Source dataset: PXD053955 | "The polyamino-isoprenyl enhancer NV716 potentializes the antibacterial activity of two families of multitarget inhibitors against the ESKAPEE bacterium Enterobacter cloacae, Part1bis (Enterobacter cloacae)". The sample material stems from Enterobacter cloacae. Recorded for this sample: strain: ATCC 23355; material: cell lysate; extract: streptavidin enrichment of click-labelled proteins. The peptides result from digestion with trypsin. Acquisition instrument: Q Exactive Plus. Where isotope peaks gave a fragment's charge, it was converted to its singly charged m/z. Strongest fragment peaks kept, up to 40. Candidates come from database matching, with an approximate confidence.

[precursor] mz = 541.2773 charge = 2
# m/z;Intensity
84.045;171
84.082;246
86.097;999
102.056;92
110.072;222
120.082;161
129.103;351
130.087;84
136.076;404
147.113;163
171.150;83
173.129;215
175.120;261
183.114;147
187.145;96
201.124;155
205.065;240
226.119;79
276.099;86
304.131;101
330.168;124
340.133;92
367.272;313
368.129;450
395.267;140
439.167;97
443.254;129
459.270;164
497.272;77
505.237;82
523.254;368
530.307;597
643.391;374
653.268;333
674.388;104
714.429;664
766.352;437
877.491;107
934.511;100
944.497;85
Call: M(ox)GYAIAAAAAR - 0.99
Modifications: oxidation on M1
Formula: C46H76N14O14S
Explained intensity: 51%
Backbone bonds with an ion: 7 of 10
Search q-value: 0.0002
Species: Enterobacter cloacae
Observed mass: 1080.540 Da
Assignments:
L/I immonium	86.097
Y immonium	136.076
y1	175.120
b2	205.065
b3-CH4SO	304.131
a3	340.133
b3	368.129
b4	439.167
y5	459.270
y6	530.307
y7	643.391
y8	714.429
y9	877.491
y10	934.511